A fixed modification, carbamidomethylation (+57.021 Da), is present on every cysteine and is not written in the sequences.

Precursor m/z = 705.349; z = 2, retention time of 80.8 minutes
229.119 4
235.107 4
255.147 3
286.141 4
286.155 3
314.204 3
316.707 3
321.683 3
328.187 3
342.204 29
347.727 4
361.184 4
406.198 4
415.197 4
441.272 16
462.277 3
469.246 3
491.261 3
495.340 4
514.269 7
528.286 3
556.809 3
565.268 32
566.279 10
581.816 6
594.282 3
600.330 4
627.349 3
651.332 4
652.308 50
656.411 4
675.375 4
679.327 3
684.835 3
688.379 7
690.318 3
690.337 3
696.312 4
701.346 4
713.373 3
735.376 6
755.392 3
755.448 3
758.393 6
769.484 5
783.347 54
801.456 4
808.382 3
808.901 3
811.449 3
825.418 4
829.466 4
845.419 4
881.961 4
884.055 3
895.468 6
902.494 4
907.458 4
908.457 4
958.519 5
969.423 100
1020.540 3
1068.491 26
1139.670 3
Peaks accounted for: 361.184 [y3 +GER]; 565.268 [y5 +GF]; 652.308 [y6 +S]; 783.347 [y7 +M]; 969.423 [y8 +W]; 1068.491 [y9 +V]; 229.119 [b2 +LD]; 342.204 [b3 +I]; 441.272 [b4 +V]; 627.349 [b5 +W]; 758.393 [b6 +M]; 845.419 [b7 +S]; 286.155 [y2-H2O]; 314.204 [a3]; 328.187 [internal-DIV]; 514.269 [internal-DIVW]
Call: LDIVWMSGFGER - 99%
Molecular formula: C64H96N16O18S
Matched intensity: 65%
Backbone bonds with an ion: 7 of 11
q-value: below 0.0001
Neutral mass: 1408.683 Da
Stretches of unproven order: L1-D2, G8-F9, G10-R12

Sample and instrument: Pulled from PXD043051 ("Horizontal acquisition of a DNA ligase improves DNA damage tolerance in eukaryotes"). The biological source of the sample is Adineta vaga. Sample conditions: material: whole animal soluble protein extract. Peptides were generated by digestion with trypsin. Analysis was carried out on timsTOF Pro.